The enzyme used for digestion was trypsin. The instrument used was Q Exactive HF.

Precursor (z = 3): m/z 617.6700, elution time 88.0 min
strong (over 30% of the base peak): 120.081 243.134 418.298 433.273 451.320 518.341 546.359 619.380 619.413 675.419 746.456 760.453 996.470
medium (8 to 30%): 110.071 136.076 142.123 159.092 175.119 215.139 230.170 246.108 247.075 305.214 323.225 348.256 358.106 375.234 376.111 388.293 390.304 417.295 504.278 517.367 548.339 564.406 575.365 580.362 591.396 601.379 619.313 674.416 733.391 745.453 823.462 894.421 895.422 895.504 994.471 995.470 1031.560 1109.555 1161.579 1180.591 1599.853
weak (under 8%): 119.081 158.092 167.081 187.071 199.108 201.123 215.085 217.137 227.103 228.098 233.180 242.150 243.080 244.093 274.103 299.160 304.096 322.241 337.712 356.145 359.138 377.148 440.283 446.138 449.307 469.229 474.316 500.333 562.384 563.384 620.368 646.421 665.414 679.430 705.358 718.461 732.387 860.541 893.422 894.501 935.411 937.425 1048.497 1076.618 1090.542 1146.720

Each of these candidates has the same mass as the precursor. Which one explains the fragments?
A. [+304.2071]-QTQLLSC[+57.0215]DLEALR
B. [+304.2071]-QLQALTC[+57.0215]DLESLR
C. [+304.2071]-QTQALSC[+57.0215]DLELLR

B

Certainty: 0.99
Ions assigned: 158.092 [y1-NH3]; 175.119 [y1]; 305.214 [cleaved tag]; 375.234 [y3]; 433.273 [b1]; 504.278 [y4]; 546.359 [b2]; 646.421 [a3]; 674.416 [b3]; 732.387 [y6]; 745.453 [b4]